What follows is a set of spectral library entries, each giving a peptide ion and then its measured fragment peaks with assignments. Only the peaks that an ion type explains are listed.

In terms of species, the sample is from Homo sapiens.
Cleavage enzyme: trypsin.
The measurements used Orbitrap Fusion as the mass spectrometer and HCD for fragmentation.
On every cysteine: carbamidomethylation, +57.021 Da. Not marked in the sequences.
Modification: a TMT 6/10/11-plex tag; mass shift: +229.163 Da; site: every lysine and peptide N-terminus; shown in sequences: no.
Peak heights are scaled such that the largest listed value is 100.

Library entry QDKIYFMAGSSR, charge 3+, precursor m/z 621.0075
694.882 <100.0> "y10(2+)"
473.256 <92.8> "b2"
230.170 <92.6> "cleaved tag"
627.368 <79.3> "b6(2+)"
553.834 <65.5> "b5(2+)"
472.302 <59.1> "b4(2+)"
692.889 <57.4> "b7(2+)"
175.119 <56.1> "y1"
615.003 <48.7> "prec-H2O(3+)"
756.919 <46.7> "b9(2+)"
918.415 <46.3> "y8"
755.352 <40.9> "y7"
728.408 <39.1> "b8(2+)"
608.283 <32.1> "y6"
752.397 <32.0> "y11(2+)"
415.761 <30.7> "b3(2+)"
477.242 <26.2> "y5"
358.229 <23.1> "b1"
800.436 <21.8> "b10(2+)"
1031.500 <20.2> "y9"
245.124 <19.4> "y2-NH3"
158.092 <19.3> "y1-NH3"
How sure: 0.99

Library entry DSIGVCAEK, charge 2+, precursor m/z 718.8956
230.170 <100.0> "cleaved tag"
892.477 <85.2> "y6"
376.275 <60.5> "y1"
736.388 <48.0> "y4"
1092.591 <45.1> "y8"
345.197 <43.5> "b1"
432.227 <40.3> "b2"
701.404 <40.2> "b5"
545.313 <32.4> "b3"
709.891 <28.3> "prec-H2O(2+)"
1061.513 <27.6> "b8"
602.335 <25.6> "b4"
517.318 <24.7> "a3"
1005.561 <23.6> "y7"
505.318 <22.4> "y2"
576.356 <21.8> "y3"
861.434 <19.7> "b6"
835.456 <15.8> "y5"
673.408 <14.8> "a5"
932.467 <12.5> "b7"
How sure: 0.99